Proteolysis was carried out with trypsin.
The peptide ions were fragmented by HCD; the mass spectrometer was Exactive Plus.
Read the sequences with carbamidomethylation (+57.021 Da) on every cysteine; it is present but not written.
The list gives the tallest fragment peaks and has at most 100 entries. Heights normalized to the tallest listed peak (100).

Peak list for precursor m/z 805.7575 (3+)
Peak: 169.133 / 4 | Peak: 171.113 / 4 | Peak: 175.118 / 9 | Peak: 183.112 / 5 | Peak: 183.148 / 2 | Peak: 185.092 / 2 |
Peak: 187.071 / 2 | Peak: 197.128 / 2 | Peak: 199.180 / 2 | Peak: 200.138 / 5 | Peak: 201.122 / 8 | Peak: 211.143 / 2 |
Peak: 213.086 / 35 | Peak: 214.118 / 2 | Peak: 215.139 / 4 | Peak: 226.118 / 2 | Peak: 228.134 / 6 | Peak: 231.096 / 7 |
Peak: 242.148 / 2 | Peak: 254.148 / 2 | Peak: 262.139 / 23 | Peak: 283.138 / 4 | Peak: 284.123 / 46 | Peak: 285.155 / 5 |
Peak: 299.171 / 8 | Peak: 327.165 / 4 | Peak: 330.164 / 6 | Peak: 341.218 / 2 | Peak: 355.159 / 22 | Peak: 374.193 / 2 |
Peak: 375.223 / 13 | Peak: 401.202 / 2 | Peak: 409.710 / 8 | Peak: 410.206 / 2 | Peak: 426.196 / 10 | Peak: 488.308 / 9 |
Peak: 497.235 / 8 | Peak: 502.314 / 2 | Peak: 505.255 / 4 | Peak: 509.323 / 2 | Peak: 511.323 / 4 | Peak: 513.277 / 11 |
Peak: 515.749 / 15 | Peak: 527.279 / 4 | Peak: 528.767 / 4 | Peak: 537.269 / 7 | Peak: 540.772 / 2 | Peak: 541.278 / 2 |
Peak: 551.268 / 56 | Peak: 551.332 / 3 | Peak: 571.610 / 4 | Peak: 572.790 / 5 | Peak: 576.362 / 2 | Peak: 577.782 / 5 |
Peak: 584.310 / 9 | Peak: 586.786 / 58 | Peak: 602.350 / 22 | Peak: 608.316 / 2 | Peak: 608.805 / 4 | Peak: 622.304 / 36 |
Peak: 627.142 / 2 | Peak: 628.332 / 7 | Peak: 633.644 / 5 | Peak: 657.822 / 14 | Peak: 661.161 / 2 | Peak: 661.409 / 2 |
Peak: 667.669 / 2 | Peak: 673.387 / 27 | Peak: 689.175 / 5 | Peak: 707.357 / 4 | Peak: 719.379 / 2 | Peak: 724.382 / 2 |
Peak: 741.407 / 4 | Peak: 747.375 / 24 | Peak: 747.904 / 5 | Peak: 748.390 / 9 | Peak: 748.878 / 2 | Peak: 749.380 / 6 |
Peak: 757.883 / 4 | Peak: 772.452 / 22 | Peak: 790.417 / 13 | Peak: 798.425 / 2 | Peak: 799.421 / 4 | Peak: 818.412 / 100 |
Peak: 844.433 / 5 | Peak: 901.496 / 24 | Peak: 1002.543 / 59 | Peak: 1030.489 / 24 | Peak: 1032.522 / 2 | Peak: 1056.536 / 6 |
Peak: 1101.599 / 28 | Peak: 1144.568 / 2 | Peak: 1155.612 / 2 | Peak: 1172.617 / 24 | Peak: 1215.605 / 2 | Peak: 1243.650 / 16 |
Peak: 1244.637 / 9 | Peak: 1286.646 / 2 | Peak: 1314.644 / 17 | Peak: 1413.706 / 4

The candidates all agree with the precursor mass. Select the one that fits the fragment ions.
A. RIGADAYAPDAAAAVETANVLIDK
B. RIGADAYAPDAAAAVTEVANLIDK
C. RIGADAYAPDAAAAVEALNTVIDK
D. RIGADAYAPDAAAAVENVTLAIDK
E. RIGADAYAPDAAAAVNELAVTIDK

Option: B; peptide: RIGADAYAPDAAAAVTEVANLIDK. For the b and y ions, the match counts are 22 for A, 25 for B, 20 for C, 20 for D and 20 for E.

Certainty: 99%
Ion assignments: 171.113 internal IG, 183.112 internal VT-18, 185.092 internal PD-28, 187.071 internal AD, 200.138 internal NL-28, 201.122 internal VT, 213.086 internal PD, 214.118 internal AAA, 228.134 internal NL, 231.096 internal TE, 242.148 internal IGA, 262.139 y2, 284.123 internal APD, 285.155 internal VAN, 299.171 internal ANL, 330.164 internal VTE, 341.218 internal NLI, 355.159 internal APDA, 374.193 b7^2+, 375.223 y3, 401.202 internal AVTE, 409.710 b8^2+, 426.196 internal PDAAA, 488.308 y4, 497.235 internal PDAAAA, 513.277 b5, 515.749 b10^2+, 551.268 b11^2+, 577.782 b12-18^2+, 584.310 b6, 586.786 b12^2+, 602.350 y5, 622.304 b13^2+, 657.822 b14^2+, 673.387 y6, 707.357 b15^2+, 719.379 a7, 747.375 b7, 748.878 b16-18^2+, 757.883 b16^2+, 772.452 y7, 790.417 y16-18^2+, 799.421 y16^2+, 818.412 b8, 901.496 y8, 1002.543 y9, 1030.489 b10, 1155.612 y11-17, 1286.646 a14, 1314.644 b14, 1413.706 b15